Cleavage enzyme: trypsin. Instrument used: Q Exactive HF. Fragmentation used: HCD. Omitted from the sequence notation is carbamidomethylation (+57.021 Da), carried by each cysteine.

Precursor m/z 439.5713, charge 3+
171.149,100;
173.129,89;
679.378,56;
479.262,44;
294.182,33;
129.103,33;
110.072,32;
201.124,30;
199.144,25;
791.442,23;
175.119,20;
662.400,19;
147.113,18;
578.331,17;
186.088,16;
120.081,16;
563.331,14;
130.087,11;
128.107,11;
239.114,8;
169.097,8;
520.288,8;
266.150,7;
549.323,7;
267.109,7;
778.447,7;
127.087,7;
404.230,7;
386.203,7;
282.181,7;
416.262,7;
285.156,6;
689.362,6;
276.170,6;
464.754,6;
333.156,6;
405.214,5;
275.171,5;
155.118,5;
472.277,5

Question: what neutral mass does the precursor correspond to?
It comes to 1315.692 Da, via (m/z − 1.00728) × 3.

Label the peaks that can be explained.
y1+ +R = 175.119, y3+ +LQ = 416.262, y4+ +F = 563.331, y5+ +V = 662.400, y6+ +E = 791.442, y7++ +H = 464.754, b2+ +TV = 201.124, a2+ = 173.129, immonium H = 110.072, immonium F = 120.081

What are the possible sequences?
- TVSTHEVFLQR, 99%
Apparently also in the isolation window: VVTVGQFK [z=2] - y1+ = 147.113, b2+ = 199.144, y2+ = 294.182, y4+ = 479.262, y5+ = 578.331, y6+ = 679.378, y7+ = 778.447